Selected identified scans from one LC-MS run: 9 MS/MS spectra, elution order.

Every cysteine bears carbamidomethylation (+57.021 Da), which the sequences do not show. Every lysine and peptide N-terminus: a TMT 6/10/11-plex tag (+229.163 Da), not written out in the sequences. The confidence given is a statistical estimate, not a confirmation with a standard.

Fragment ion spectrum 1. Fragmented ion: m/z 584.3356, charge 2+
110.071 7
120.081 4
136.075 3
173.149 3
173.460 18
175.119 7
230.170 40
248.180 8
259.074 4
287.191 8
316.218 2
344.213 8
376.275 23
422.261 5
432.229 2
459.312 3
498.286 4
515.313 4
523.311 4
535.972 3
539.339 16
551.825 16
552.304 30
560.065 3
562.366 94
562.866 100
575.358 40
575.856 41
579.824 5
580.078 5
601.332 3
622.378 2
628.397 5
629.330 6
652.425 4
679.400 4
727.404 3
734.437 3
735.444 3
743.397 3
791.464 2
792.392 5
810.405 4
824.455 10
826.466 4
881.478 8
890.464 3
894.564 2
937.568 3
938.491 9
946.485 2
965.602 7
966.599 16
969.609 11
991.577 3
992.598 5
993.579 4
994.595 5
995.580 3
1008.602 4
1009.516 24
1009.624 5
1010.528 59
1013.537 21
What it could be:
1) GGPGMYK	0.90
Chemical formula: C47[13C]8H88N10[15N]2O13S
Calculated monoisotopic mass: 1166.6524 Da
Cleavages seen: 6 of 6
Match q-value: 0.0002
Species: Homo sapiens
Measured neutral mass: 1166.657 Da
Interpreted peaks:
  136.075 Y immonium
  230.170 whole tag
  287.191 b1
  316.218 a2
  344.213 b2
  376.275 y1
  498.286 b4
  539.339 y2
  601.332 a5
  629.330 b5
  727.404 y4
  792.392 b6
  824.455 y5
  881.478 y6

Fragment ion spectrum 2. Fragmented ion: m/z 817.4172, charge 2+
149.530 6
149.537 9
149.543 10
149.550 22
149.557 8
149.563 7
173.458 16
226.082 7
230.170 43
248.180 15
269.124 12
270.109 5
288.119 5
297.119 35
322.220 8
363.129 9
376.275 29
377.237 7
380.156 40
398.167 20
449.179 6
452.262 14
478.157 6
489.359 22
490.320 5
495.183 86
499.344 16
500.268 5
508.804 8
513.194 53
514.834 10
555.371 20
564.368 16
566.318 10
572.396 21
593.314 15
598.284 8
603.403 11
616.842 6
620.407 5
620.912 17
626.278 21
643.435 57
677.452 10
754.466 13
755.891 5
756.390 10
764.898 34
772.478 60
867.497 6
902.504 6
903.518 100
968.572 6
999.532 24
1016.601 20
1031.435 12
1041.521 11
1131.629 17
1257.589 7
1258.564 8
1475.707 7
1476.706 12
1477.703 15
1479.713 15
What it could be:
1) FTDYCDLNK	0.90
Chemical formula: C67[13C]8H114N14[15N]2O22S
Calculated monoisotopic mass: 1632.8223 Da
Cleavages seen: 5 of 8
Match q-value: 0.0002
Species: Homo sapiens
Measured neutral mass: 1632.820 Da
Interpreted peaks:
  230.170 whole tag
  376.275 y1
  377.237 b1
  490.320 y2
  593.314 b3
  603.403 y3
  1031.435 b6
  1041.521 y6
  1257.589 y8
  1258.564 b8

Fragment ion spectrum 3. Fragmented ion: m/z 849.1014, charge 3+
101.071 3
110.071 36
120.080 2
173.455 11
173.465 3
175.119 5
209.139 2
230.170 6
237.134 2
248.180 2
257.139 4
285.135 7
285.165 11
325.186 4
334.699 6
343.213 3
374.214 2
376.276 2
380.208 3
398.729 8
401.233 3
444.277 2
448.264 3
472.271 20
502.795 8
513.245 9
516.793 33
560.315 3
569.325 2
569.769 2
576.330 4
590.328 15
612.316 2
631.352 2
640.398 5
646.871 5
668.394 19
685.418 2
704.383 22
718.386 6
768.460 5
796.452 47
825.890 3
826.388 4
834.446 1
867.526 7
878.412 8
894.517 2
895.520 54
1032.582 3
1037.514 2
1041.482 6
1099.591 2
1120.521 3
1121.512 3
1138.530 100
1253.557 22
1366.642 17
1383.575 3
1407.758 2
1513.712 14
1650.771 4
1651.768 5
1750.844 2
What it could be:
1) GNAPVQVHFLDPYCSASVAGAR	0.99
Chemical formula: C109[13C]4H174N31[15N]O33S
Calculated monoisotopic mass: 2544.2746 Da
Cleavages seen: 17 of 21
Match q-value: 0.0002
Species: Homo sapiens
Measured neutral mass: 2544.282 Da
Interpreted peaks:
  101.071 Q immonium
  110.071 H immonium
  120.080 F immonium
  175.119 y1
  209.139 internal-VH-CO
  230.170 whole tag
  237.134 internal-VH
  257.139 internal-HF-CO
  285.135 internal-HF
  285.165 y3-H2O
  325.186 internal-PVQ
  374.214 y4
  401.233 b2
  444.277 a3
  472.271 b3
  513.245 internal-HFLD
  516.793 b8²⁺
  560.315 y6
  569.325 b4
  569.769 y11²⁺
  590.328 b9²⁺
  631.352 y7
  640.398 a5
  646.871 b10²⁺
  668.394 b5
  704.383 b11²⁺
  718.386 y8
  768.460 a6
  796.452 b6
  825.890 y15²⁺
  826.388 y15²⁺+i
  834.446 b13²⁺
  867.526 a7
  878.412 y9
  895.520 b7
  1032.582 b8
  1037.514 y19²⁺
  1041.482 y10
  1120.521 y11-H2O
  1121.512 y11-NH3
  1138.530 y11
  1253.557 y12
  1366.642 y13
  1407.758 b11
  1513.712 y14
  1650.771 y15
  1651.768 y15+i

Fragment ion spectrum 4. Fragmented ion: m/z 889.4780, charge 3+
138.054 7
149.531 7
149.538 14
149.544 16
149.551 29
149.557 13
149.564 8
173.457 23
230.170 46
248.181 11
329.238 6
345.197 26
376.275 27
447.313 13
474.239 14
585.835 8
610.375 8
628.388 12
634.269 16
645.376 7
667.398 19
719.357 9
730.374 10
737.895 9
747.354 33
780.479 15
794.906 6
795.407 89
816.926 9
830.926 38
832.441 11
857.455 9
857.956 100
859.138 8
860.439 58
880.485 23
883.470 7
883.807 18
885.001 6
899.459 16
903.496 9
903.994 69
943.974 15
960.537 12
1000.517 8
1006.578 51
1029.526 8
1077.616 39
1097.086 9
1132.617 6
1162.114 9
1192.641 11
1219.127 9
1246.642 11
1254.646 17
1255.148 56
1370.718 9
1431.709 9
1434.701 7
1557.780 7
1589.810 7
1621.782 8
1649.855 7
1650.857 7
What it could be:
1) DECLLPCKDAPELGYAK	0.99
Chemical formula: C109[13C]12H195N24[15N]3O35S2
Calculated monoisotopic mass: 2665.4064 Da
Cleavages seen: 13 of 16
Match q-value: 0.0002
Species: Homo sapiens
Measured neutral mass: 2665.412 Da
Interpreted peaks:
  230.170 whole tag
  345.197 b1
  376.275 y1
  447.313 y2
  474.239 b2
  610.375 y3
  634.269 b3
  667.398 y4
  719.357 a4
  730.374 internal-PCKD
  737.895 b8²⁺
  747.354 b4
  780.479 y5
  795.407 b9²⁺
  830.926 b10²⁺
  832.441 a5
  860.439 b5
  883.470 parent-H2O³⁺
  883.807 parent-NH3³⁺
  903.994 y12²⁺
  943.974 b12²⁺
  960.537 y13²⁺
  1000.517 b13²⁺
  1006.578 y7
  1077.616 y8
  1097.086 y15²⁺
  1192.641 y9
  1589.810 b9

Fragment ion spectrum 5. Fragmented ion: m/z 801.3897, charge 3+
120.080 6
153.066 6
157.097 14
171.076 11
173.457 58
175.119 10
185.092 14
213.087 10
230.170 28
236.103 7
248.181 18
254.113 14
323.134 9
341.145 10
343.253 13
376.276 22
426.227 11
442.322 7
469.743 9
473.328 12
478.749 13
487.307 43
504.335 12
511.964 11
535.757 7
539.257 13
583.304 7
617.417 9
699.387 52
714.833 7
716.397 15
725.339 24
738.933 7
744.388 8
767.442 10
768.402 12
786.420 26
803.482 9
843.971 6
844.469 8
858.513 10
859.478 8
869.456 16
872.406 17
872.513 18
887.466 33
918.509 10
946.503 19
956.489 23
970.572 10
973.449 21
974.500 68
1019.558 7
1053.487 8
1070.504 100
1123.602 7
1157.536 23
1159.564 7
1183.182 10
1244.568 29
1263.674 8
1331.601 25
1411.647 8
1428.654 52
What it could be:
1) LGSPDSTSPSSSPTFWNYSR	0.99
Chemical formula: C103[13C]4H157N26[15N]O36
Calculated monoisotopic mass: 2401.1389 Da
Cleavages seen: 15 of 19
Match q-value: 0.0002
Species: Homo sapiens
Measured neutral mass: 2401.147 Da
Interpreted peaks:
  120.080 F immonium
  157.097 internal-SP-CO
  175.119 y1
  185.092 internal-SP
  213.087 internal-PD
  230.170 whole tag
  343.253 b1
  487.307 b3
  535.757 y8²⁺
  539.257 y4
  699.387 b5
  714.833 y12²⁺
  725.339 y5
  768.402 b6-H2O
  786.420 b6
  859.478 a7
  869.456 b7-H2O
  872.406 y6
  887.466 b7
  946.503 a8
  956.489 b8-H2O
  973.449 y7
  974.500 b8
  1053.487 y8-NH3
  1070.504 y8
  1157.536 y9
  1244.568 y10
  1331.601 y11
  1428.654 y12

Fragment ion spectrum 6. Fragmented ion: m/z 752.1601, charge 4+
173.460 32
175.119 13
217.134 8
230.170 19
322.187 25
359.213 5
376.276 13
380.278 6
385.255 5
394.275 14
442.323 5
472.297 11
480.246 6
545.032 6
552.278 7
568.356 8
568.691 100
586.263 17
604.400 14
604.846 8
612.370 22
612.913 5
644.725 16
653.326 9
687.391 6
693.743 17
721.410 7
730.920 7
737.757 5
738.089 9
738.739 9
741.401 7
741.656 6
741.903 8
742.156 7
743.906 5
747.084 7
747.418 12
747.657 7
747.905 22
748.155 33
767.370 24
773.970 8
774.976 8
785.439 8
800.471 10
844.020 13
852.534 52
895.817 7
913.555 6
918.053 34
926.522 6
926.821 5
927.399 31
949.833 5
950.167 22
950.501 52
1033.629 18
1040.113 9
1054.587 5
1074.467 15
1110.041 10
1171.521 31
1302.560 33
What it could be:
1) SLKPLARPPGLDMPFCNTTEFR	0.99
Chemical formula: C129[13C]8H219N33[15N]2O36S2
Calculated monoisotopic mass: 3004.6032 Da
Cleavages seen: 11 of 21
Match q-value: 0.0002
Species: Homo sapiens
Measured neutral mass: 3004.611 Da
Interpreted peaks:
  175.119 y1
  230.170 whole tag
  322.187 y2
  394.275 b3²⁺
  480.246 internal-PPGLD
  552.278 y4
  568.691 b12³⁺
  586.263 y9²⁺
  604.400 b7-NH3²⁺
  612.370 b13³⁺
  612.913 b7²⁺
  644.725 b14³⁺
  653.326 y5
  693.743 b15³⁺
  747.084 b16³⁺
  747.418 b16³⁺+i
  747.657 parent-H2O⁴⁺
  747.905 parent-NH3⁴⁺
  748.155 parent-NH3⁴⁺+i
  767.370 y6
  844.020 b12-NH3²⁺
  852.534 b12²⁺
  918.053 b13²⁺
  927.399 y7
  1040.113 b15²⁺
  1074.467 y8
  1110.041 y19²⁺
  1171.521 y9
  1302.560 y10

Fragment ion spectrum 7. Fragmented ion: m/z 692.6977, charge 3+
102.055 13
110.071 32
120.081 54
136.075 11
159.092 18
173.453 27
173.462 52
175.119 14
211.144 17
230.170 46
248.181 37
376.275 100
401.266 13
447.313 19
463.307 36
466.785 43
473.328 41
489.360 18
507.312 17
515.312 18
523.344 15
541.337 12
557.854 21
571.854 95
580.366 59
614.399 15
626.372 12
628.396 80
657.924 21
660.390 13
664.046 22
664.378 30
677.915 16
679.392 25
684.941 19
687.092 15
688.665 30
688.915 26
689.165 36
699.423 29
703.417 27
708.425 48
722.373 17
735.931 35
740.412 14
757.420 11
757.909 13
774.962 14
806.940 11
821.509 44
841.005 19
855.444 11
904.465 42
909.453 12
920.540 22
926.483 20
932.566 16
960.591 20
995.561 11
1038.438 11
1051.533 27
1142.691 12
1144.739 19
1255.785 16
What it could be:
1) M[Oxidation]IGLEDFVADNYSK	0.99
Chemical formula: C87[13C]8H148N18[15N]2O29S
Calculated monoisotopic mass: 2075.0651 Da
Cleavages seen: 9 of 13
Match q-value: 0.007
Species: Homo sapiens
Measured neutral mass: 2075.071 Da
Interpreted peaks:
  102.055 E immonium
  120.081 F immonium
  136.075 Y immonium
  230.170 whole tag
  376.275 y1
  463.307 y2
  626.372 y3
  660.390 b4
  740.412 y4
  855.444 y5
  904.465 b6
  909.453 y6-NH3
  926.483 y6
  1051.533 b7

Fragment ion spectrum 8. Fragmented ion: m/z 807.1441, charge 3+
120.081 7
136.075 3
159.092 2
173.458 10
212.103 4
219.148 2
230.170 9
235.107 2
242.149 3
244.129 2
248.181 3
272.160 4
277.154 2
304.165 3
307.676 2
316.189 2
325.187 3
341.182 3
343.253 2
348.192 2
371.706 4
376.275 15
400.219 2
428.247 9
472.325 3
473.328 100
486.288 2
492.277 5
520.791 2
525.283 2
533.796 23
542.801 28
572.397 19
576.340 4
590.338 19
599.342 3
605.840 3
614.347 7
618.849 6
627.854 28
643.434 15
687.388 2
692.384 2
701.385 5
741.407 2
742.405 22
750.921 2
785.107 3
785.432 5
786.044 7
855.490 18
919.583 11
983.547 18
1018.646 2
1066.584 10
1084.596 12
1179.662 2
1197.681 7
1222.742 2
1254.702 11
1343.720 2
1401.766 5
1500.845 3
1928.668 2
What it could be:
1) QQGAQLQTIGFVLYAVPK	0.99
Chemical formula: C107[13C]8H185N25[15N]2O29
Calculated monoisotopic mass: 2418.4041 Da
Cleavages seen: 14 of 17
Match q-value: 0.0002
Species: Homo sapiens
Measured neutral mass: 2418.410 Da
Interpreted peaks:
  120.081 F immonium
  136.075 Y immonium
  230.170 whole tag
  235.107 internal-YA
  242.149 internal-QL
  272.160 internal-TIG
  277.154 internal-LY
  304.165 internal-GFV
  348.192 internal-LYA
  376.275 y1
  400.219 internal-QTIG
  473.328 y2
  486.288 b2
  572.397 y3
  614.347 b4
  643.434 y4
  742.405 b5
  855.490 b6
  919.583 y6
  983.547 b7
  1018.646 y7
  1066.584 b8-H2O
  1084.596 b8
  1179.662 b9-H2O
  1197.681 b9
  1222.742 y9
  1254.702 b10
  1401.766 b11
  1500.845 b12

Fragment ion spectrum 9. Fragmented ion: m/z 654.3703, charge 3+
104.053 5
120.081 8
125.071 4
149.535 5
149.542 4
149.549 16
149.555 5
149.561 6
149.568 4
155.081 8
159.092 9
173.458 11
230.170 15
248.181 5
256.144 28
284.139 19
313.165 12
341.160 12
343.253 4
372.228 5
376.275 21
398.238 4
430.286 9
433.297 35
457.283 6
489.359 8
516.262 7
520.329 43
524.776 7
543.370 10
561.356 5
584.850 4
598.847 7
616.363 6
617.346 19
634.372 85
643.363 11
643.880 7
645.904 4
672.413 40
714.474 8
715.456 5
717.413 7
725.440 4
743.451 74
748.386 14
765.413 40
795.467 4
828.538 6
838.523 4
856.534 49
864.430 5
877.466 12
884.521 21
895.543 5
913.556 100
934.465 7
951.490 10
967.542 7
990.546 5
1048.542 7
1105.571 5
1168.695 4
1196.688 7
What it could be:
1) SILEALGPWMNSGK	0.99
Chemical formula: C83[13C]8H147N19[15N]2O24S
Calculated monoisotopic mass: 1960.0858 Da
Cleavages seen: 12 of 13
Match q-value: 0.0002
Species: Homo sapiens
Measured neutral mass: 1960.089 Da
Interpreted peaks:
  104.053 M immonium
  155.081 internal-GP
  159.092 W immonium
  230.170 whole tag
  256.144 internal-PW-CO
  284.139 internal-PW
  341.160 internal-GPW
  376.275 y1
  430.286 b2
  433.297 y2
  516.262 y7-NH3²⁺
  520.329 y3
  524.776 y7²⁺
  543.370 b3
  616.363 y4-H2O
  617.346 y4-NH3
  634.372 y4
  672.413 b4
  715.456 a5
  725.440 b5-H2O
  743.451 b5
  748.386 y5-NH3
  765.413 y5
  828.538 a6
  838.523 b6-H2O
  856.534 b6
  895.543 b7-H2O
  913.556 b7
  934.465 y6-NH3
  951.490 y6
  1048.542 y7
  1105.571 y8
  1168.695 a9
  1196.688 b9

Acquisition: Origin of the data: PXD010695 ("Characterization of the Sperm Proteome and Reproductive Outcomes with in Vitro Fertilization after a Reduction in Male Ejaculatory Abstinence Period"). The biological source of the sample is Homo sapiens. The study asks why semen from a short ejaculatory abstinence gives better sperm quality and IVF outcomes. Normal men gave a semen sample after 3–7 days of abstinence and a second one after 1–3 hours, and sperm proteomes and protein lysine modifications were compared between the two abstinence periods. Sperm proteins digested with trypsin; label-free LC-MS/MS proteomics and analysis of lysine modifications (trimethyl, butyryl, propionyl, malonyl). Sample details: material: sperm from semen; clinical group: normal. Protease: trypsin. Spectra from Orbitrap Fusion, fragmentation method HCD.